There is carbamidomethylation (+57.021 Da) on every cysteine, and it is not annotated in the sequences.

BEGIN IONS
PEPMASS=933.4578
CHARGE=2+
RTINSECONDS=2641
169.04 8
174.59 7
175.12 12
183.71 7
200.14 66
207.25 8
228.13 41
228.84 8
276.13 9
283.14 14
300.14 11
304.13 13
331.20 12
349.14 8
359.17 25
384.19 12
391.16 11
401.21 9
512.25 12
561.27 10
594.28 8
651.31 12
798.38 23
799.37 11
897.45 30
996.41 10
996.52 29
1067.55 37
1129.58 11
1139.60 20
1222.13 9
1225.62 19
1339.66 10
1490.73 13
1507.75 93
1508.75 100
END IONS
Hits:
1. NLMPANSAAVVFSYPER, 99%
Modified residues: none | Calculated mass: 1864.9142 Da | Share of listed intensity explained: 79% | Bond coverage: 11 of 16 | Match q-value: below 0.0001 | Protein: Xaa-Pro aminopeptidase (Fjoh_0276, A5FN99) | Protein's organism: Flavobacterium johnsoniae | Measured neutral mass: 1864.901 Da
Assigned peaks: [(175.12, "y1"), (200.14, "a2"), (228.13, "b2"), (283.14, "int(PAN)"), (300.14, "int(MPA)"), (359.17, "b3"), (384.19, "y3-NH3"), (401.21, "y3"), (512.25, "int(PANSAA)"), (651.31, "y5"), (798.38, "y6"), (799.37, "b8"), (897.45, "y7"), (996.52, "y8"), (1067.55, "y9"), (1225.62, "y11"), (1339.66, "y12"), (1490.73, "y14-NH3"), (1507.75, "y14"), (1508.75, "y14 M+1")]

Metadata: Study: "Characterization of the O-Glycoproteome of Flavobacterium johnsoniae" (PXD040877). Material from Flavobacterium johnsoniae UW101 was analysed. Experimental condition: strain: UW101; extract: SDS-PAGE gel bands, trypsin digest. The digest was prepared with trypsin. Spectrometer: Orbitrap Fusion Lumos.